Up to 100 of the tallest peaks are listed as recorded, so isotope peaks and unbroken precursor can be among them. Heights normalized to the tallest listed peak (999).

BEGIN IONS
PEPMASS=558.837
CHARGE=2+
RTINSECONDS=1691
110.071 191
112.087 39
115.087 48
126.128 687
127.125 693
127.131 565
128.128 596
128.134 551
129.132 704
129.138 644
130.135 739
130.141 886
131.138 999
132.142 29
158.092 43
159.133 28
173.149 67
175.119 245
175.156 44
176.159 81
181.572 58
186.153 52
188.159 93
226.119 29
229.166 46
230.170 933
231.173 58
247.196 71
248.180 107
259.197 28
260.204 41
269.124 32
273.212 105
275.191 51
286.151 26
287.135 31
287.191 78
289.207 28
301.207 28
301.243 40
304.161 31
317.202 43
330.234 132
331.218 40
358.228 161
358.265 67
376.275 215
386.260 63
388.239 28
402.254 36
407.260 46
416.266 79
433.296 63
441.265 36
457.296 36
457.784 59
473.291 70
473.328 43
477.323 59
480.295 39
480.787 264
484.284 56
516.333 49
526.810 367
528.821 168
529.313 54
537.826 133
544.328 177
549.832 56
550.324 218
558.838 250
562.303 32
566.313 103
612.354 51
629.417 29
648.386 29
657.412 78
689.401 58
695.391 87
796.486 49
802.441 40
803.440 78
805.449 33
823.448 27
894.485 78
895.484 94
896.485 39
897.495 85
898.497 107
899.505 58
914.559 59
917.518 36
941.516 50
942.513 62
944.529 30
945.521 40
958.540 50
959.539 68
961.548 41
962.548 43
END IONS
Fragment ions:
m/z 175.119: y1 +R
m/z 304.161: y2 +E
m/z 287.191: b1 +[TMT6plex]-G
m/z 386.260: b2 +V
m/z 473.291: b3 +S
m/z 544.328: b4 +A
m/z 657.412: b5 +I
m/z 407.260: b6++ +R
m/z 158.092: y1-NH3
m/z 286.151: y2-H2O
m/z 287.135: y2-NH3
m/z 796.486: b6-NH3
m/z 259.197: a1
m/z 358.265: a2
m/z 516.333: a4
m/z 629.417: a5
m/z 549.832: parent-H2O++
m/z 550.324: parent-NH3++
m/z 558.838: parent++
m/z 112.087: imm R-NH3
m/z 230.170: tag ion
m/z 126.128: tag reporter
m/z 127.125: tag reporter
m/z 127.131: tag reporter
m/z 128.128: tag reporter
m/z 128.134: tag reporter
m/z 129.132: tag reporter
m/z 129.138: tag reporter
m/z 130.135: tag reporter
m/z 130.141: tag reporter
m/z 131.138: tag reporter
m/z 132.142: tag reporter M+1
m/z 231.173: tag ion M+1
Rank 1: [TMT6plex]-GVSAIRER
Probability correct: 99%
Modifications: a TMT 6/10/11-plex tag on the N-terminus
Share of listed intensity explained: 67%
Cleavages seen: 7 of 7
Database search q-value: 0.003
Protein's organism: Mus musculus
Order taken from the database: none

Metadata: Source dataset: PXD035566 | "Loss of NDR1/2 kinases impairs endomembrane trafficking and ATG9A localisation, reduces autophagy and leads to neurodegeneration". The analysed material came from Mus musculus. Recorded for this sample: strain: C57BL/6J background; material: hippocampus; time: postnatal day 20; extract: total proteome (phospho-enrichment flow-through), high-pH reversed-phase fraction; tmt mix: 5 control and 5 Ndr1/2 double knockout hippocampi; fraction: high-pH fraction 4. Peptides were produced with trypsin as the protease. Instrument and fragmentation method: Orbitrap Eclipse, HCD.